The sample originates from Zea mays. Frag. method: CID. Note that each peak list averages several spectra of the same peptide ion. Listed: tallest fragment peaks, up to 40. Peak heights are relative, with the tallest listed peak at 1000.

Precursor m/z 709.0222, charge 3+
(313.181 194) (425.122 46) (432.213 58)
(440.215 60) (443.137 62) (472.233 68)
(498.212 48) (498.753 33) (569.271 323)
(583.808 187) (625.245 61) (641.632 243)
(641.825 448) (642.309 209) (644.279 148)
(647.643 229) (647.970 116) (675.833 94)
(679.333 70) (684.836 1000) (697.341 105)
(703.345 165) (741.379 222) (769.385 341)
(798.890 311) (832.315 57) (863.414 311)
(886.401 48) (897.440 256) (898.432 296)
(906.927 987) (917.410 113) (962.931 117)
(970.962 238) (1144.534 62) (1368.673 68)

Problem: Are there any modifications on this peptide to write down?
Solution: Yes, it carries deamidation on N9.

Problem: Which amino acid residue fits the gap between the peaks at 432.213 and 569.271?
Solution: That is a gap of 137.058, so it matches histidine (H) (residue mass 137.059).

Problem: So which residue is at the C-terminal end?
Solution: R (arginine).

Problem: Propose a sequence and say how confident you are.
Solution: ALQSEDISN[Deamidated]GLVQSIHDAAR
Certainty: 99%
Not ruled out: none found

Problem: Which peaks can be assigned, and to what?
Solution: b3 = 313.181, y4 = 432.213, y8-18(2+) = 440.215, y9(2+) = 498.753, y5 = 569.271, y11(2+) = 583.808, b6 = 644.279, y18(3+) = 647.643, y18(3+)+i = 647.970, y13-18(2+) = 675.833, y13(2+) = 684.836, y14(2+) = 741.379, y7 = 769.385, y15(2+) = 798.890, y16(2+) = 863.414, y8 = 897.440, y17(2+) = 906.927, y18(2+) = 970.962, y13 = 1368.673